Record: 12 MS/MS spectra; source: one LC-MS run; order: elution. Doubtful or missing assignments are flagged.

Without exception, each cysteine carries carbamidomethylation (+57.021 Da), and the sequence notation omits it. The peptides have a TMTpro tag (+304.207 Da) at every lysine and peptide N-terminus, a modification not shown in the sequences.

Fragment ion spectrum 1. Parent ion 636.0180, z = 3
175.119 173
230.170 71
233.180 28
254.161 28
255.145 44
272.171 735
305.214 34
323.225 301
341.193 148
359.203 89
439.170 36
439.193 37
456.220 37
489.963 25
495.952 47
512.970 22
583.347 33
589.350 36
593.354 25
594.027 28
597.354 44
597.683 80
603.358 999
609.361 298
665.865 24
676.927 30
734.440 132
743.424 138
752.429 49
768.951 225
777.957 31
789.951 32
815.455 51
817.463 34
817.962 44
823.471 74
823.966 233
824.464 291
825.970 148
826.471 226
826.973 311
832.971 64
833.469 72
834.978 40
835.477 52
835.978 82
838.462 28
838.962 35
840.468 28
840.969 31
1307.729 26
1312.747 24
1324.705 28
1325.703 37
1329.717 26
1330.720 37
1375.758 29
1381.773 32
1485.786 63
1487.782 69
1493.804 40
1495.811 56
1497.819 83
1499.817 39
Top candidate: unknown
Neutral mass: 1905.032 Da

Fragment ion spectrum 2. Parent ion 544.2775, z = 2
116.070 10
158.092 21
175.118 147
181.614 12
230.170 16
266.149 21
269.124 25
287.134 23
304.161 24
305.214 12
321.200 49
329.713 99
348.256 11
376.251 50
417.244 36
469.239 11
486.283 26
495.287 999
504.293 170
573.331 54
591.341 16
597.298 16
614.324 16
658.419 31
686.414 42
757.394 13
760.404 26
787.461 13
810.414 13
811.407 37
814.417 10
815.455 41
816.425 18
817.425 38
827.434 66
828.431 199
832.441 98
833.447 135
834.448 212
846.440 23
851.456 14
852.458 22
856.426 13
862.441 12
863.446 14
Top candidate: unidentified
Neutral mass: 1086.540 Da

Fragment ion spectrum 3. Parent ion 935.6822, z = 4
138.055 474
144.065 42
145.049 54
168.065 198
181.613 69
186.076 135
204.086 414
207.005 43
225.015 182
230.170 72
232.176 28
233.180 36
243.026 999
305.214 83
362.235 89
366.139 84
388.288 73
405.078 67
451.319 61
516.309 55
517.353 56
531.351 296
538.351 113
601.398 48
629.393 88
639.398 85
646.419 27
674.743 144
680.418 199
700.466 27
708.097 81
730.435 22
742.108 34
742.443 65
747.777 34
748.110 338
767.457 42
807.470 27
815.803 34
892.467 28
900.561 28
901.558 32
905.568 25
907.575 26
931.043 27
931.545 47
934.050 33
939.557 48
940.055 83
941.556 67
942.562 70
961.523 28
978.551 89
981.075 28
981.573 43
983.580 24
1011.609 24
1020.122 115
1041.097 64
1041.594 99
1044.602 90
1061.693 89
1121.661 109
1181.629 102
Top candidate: not identified
Neutral mass: 3738.700 Da

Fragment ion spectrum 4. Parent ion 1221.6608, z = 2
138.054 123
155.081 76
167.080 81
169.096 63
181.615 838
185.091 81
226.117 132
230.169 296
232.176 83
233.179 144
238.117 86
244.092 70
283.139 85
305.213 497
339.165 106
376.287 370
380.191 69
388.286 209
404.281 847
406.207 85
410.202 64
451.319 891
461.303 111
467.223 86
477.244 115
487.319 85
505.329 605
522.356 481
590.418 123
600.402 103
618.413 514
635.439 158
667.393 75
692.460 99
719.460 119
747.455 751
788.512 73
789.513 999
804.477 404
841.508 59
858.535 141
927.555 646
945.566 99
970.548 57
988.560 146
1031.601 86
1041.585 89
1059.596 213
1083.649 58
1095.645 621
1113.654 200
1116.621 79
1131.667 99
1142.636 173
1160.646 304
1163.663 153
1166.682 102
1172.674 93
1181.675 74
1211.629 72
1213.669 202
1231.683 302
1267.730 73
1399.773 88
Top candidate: unassigned
Neutral mass: 2441.307 Da

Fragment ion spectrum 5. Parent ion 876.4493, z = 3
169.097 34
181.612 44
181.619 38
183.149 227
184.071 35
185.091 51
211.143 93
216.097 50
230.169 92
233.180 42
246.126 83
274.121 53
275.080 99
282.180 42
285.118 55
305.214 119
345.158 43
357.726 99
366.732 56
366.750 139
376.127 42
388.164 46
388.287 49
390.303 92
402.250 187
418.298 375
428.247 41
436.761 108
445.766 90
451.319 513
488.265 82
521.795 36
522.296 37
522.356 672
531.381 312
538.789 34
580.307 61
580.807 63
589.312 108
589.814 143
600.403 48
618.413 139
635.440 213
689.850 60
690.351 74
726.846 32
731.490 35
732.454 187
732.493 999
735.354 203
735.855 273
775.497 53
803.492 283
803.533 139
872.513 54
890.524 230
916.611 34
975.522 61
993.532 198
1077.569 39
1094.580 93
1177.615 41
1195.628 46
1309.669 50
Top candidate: no reliable match
Neutral mass: 2626.326 Da

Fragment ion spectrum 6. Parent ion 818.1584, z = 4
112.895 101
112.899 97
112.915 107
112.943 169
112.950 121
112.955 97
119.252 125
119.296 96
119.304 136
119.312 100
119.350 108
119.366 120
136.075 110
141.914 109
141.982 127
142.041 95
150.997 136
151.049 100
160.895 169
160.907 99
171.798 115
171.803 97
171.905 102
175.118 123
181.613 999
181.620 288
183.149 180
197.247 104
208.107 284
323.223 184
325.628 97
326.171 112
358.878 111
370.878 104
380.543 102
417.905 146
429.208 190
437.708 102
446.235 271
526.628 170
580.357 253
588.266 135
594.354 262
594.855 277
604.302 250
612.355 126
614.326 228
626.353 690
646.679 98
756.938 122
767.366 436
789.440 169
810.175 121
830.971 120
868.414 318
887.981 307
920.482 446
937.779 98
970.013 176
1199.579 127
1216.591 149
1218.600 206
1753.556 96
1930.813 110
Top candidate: unknown
Neutral mass: 3268.604 Da

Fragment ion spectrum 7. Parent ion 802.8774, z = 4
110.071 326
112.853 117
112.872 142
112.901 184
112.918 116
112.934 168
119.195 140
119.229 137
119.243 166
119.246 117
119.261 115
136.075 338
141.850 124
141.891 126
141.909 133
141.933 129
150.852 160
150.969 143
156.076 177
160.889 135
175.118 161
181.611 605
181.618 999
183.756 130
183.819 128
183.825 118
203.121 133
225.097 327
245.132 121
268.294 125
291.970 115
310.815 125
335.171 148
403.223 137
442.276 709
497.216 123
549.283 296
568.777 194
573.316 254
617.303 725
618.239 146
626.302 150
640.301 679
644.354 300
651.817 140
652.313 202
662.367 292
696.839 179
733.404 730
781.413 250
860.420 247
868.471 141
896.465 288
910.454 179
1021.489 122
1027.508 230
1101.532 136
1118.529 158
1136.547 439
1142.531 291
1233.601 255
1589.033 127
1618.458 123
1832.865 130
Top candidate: no peptide assigned
Neutral mass: 3207.480 Da

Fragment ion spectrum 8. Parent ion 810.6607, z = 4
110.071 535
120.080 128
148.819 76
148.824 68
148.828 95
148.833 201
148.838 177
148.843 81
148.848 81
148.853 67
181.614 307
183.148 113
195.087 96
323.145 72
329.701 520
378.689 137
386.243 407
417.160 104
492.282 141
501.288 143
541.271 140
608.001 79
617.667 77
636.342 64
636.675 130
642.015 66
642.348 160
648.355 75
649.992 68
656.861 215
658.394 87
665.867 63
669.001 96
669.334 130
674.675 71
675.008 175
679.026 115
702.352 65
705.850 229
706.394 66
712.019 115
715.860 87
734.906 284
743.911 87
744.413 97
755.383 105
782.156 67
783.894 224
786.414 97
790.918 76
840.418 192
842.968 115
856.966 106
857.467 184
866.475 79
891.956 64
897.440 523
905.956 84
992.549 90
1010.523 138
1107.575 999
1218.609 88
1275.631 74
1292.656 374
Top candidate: no reliable match
Neutral mass: 3238.614 Da

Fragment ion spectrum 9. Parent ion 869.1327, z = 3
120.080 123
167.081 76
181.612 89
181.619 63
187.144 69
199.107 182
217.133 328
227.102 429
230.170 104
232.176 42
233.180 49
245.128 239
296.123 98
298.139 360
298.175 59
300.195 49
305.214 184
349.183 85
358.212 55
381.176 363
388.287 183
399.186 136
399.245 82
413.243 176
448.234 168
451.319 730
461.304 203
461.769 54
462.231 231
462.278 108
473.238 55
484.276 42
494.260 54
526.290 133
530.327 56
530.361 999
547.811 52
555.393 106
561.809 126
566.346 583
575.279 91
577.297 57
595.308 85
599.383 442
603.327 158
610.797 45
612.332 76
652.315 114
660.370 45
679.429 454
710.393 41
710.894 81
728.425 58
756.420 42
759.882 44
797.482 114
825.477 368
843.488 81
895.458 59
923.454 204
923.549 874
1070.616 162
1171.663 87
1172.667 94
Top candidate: no confident match
Neutral mass: 2604.376 Da

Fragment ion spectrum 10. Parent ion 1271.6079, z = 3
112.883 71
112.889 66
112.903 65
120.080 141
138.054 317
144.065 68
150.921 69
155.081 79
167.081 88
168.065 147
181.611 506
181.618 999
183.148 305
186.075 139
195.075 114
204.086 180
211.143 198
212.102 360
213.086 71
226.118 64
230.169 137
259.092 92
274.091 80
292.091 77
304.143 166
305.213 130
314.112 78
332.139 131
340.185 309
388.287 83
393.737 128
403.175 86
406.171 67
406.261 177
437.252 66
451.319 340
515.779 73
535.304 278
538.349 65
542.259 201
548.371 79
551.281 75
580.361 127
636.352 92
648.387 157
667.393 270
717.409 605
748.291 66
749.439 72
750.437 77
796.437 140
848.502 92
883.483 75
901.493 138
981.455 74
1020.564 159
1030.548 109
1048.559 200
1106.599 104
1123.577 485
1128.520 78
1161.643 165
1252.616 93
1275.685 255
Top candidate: unidentified
Neutral mass: 3811.802 Da

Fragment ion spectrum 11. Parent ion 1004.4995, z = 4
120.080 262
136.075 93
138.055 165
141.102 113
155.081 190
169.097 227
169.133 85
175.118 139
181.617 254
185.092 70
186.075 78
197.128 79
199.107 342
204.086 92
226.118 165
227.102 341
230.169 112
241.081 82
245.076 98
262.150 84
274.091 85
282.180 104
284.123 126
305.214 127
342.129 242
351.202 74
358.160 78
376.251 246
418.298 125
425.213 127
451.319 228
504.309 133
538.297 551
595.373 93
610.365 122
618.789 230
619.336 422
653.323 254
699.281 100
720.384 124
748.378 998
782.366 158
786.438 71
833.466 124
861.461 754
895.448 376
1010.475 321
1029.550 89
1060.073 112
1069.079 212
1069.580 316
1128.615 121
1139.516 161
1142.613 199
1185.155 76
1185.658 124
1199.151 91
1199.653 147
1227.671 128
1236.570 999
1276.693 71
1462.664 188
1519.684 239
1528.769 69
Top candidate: not identified
Neutral mass: 4013.969 Da

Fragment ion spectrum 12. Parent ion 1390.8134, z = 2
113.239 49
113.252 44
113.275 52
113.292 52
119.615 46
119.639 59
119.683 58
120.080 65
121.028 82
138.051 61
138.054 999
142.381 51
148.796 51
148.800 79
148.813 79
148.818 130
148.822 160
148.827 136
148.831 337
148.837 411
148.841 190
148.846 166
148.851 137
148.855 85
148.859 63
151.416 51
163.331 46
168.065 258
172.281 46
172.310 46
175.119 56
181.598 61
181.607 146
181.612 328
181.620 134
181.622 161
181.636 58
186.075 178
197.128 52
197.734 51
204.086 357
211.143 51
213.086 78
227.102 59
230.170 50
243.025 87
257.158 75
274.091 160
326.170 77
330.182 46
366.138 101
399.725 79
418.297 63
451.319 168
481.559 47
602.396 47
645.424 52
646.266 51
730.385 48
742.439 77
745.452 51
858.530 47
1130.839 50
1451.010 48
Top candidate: no reliable match
Neutral mass: 2779.612 Da

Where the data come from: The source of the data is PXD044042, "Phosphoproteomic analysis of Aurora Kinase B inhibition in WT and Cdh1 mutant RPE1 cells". This sample is of Homo sapiens origin. The study asks how inhibition of Aurora kinase B with barasertib changes protein phosphorylation in wild-type and Cdh1 mutant RPE1 cells. Conditions were multiplexed with TMT16 labelling, and phosphopeptides were enriched and analysed; both runs hold the pooled labelled mix. Sample conditions: strain: RPE1; material: cells; tmt mix: wild type and Cdh1 mutant, barasertib and untreated. The digest was prepared with trypsin. Instrument: Orbitrap Eclipse (fragmentation by HCD).